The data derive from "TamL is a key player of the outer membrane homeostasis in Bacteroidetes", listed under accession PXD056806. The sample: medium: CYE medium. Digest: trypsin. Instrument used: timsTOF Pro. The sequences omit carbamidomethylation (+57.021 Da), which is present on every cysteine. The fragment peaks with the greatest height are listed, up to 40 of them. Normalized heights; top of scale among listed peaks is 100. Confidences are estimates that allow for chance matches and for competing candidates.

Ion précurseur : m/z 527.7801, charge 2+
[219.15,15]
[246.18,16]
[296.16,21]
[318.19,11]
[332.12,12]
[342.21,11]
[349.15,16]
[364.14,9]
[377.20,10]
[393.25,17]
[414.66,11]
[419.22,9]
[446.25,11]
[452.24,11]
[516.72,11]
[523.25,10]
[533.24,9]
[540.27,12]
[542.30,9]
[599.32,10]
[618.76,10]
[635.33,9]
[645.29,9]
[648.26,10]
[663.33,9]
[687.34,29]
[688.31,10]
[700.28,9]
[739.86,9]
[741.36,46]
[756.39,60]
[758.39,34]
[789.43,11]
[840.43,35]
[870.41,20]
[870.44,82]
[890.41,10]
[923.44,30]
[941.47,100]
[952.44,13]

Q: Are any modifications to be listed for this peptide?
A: No.

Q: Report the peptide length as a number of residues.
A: Its length is 9 residues.

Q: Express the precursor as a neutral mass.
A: First m/z − 1.00728, then × 2: 1053.546 Da.

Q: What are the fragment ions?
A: 246.18 y2 +VK, 393.25 y3 +F, 756.39 y6 +AYE, 870.44 y7 +N, 941.47 y8 +A, 645.29 b6-NH3

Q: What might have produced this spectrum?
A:
1. IANAYEFVK (99%)

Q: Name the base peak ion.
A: The peak at m/z 941.47 belongs to y8, i.e. the last 8 residues (ANAYEFVK), charge 1+.

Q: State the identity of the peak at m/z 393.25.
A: The ion y3 gives the peak at m/z 393.25; it corresponds to the last 3 residues (FVK), charge 1+.

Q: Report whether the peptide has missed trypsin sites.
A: None.